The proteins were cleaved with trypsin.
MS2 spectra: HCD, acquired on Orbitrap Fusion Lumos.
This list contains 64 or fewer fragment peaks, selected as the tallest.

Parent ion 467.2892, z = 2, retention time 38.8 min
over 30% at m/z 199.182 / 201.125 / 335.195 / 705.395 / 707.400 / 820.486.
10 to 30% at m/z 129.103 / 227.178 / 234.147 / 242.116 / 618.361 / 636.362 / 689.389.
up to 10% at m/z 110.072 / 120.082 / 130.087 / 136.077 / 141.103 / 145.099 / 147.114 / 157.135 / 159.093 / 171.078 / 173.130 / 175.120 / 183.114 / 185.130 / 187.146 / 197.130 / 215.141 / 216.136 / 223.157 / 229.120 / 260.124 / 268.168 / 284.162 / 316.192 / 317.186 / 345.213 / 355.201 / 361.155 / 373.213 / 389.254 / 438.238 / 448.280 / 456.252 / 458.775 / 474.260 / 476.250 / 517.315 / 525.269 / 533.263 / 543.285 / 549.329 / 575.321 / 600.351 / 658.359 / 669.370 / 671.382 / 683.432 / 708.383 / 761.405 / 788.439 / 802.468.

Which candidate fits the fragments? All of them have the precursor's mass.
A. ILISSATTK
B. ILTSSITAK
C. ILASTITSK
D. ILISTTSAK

C
Matched fragment ions of the b and y series: 4 for A, 4 for B, 9 for C and 4 for D.

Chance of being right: 99%
Ions assigned:
147.114 → y(1)+
234.147 → y(2)+
335.195 → y(3)+
448.280 → y(4)+
549.329 → y(5)+
636.362 → y(6)+
707.400 → y(7)+
820.486 → y(8)+
227.178 → b(2)+
129.103 → y(1)-H2O+
130.087 → y(1)-NH3+
216.136 → y(2)-H2O+
317.186 → y(3)-H2O+
689.389 → y(7)-H2O+
802.468 → y(8)-H2O+
199.182 → a(2)+
458.775 → p-NH3++
157.135 → LA-CO internal
185.130 → LA internal
187.146 → TI-CO internal
197.130 → TI-H2O internal
215.141 → TI internal
242.116 → AST-H2O internal
260.124 → AST internal
316.192 → TIT internal
373.213 → LAST internal